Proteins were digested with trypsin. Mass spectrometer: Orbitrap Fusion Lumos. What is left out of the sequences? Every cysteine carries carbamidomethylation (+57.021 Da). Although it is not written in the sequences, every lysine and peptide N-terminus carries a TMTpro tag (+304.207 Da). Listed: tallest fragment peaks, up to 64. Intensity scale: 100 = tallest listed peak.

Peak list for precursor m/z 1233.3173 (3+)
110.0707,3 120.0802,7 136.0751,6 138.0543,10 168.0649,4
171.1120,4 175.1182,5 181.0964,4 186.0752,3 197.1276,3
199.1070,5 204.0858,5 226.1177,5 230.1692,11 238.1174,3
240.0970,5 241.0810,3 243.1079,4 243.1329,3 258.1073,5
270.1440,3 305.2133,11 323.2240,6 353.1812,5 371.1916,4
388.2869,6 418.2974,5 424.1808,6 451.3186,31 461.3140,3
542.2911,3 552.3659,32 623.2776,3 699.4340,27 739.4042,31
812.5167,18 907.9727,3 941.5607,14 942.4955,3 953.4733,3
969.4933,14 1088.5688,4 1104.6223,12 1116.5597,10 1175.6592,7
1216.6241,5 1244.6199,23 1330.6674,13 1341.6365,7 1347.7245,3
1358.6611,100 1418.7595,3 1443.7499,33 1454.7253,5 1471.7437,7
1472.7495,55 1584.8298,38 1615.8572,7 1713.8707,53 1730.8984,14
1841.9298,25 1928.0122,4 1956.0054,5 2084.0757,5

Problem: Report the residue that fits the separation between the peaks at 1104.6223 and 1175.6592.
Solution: Measured gap 71.0369 versus residue mass 71.0371: a match to alanine (A).

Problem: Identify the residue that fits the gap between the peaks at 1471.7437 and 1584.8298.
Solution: The match is leucine or isoleucine (L/I): gap 113.0861, residue mass 113.0841.

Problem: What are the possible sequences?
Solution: RYDTEFQNLLEQLQPTAGNAYELFTK (almost certain)

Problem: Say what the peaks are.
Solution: b8 1358.6611 | b11 1713.8707 | b10 1584.8298 | a9 1443.7499 | y2 552.3659 | y1 451.3186 | b3 739.4042 | y3 699.4340 | b12 1841.9298 | b7 1244.6199 | y4 812.5167 | y5 941.5607 | b5 969.4933 | a8 1330.6674 | y6 1104.6223 | intact tag 305.2133 | b6 1116.5597 | y12 1615.8572 | b9 1471.7437 | y7 1175.6592 | b8-NH3 1341.6365 | immonium F 120.0802 | immonium Y 136.0751 | b9-NH3 1454.7253 | LEQ-H2O internal 353.1812 | EQ internal 258.1073 | a7 1216.6241 | QP internal 226.1177 | PT internal 199.1070 | EQ-H2O internal 240.0970 | PT-CO internal 171.1120 | PT-H2O internal 181.0964 | LEQ internal 371.1916 | a6 1088.5688 | QN internal 243.1079 | PTA internal 270.1440 | b1 461.3140 | LE internal 243.1329

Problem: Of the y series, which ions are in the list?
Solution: y1, y2, y3, y4, y5, y6, y7 and y12.

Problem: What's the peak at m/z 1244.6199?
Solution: You are looking at b7 at m/z 1244.6199, which corresponds to the first 7 residues (RYDTEFQ), charge 1+.